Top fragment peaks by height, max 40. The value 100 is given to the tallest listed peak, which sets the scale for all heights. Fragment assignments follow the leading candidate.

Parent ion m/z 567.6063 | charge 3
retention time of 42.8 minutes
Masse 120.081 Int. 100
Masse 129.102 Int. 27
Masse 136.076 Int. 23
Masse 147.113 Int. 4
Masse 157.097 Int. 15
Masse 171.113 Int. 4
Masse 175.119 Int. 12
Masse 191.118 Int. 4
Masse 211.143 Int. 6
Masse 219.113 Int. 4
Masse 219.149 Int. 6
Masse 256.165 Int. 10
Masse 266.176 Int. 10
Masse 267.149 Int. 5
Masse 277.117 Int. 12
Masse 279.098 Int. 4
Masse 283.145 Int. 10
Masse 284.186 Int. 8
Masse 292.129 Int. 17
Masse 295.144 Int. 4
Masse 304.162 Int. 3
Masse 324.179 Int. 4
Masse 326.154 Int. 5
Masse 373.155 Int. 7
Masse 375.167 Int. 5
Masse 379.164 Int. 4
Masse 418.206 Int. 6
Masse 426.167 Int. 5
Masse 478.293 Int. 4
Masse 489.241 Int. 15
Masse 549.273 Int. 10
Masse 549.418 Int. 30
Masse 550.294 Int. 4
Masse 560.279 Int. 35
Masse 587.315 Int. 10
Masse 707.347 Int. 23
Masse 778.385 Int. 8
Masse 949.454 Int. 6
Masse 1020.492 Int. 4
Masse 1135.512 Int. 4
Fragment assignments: 175.119 = y1 | 304.162 = y2 | 418.206 = y3 | 489.241 = y4 | 560.279 = y5 | 707.347 = y6 | 778.385 = y7 | 949.454 = y9 | 1020.492 = y10 | 1135.512 = y11 | 157.097 = b2 | 256.165 = b3 | 129.102 = a2 | 191.118 = internal AF-CO | 219.113 = internal AF | 279.098 = internal YD | 426.167 = internal FYD | 120.081 = imm(F) | 136.076 = imm(Y)
Top hit: GVVFYDAGNAFAANER (firm, 99%)
PTMs: none | Calculated monoisotopic mass: 1699.7954 Da | Backbone bonds with an ion: 12 of 15 | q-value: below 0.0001 | Species: Myxococcus xanthus | Order taken from the database: G1-V2, F4-Y5, G8-N9

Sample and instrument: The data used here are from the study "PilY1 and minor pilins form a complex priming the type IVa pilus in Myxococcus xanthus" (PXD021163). The sample material stems from Myxococcus xanthus DK 1622. Experimental condition: strain: DK1622 derivative. Digest: trypsin. Run on Q Exactive.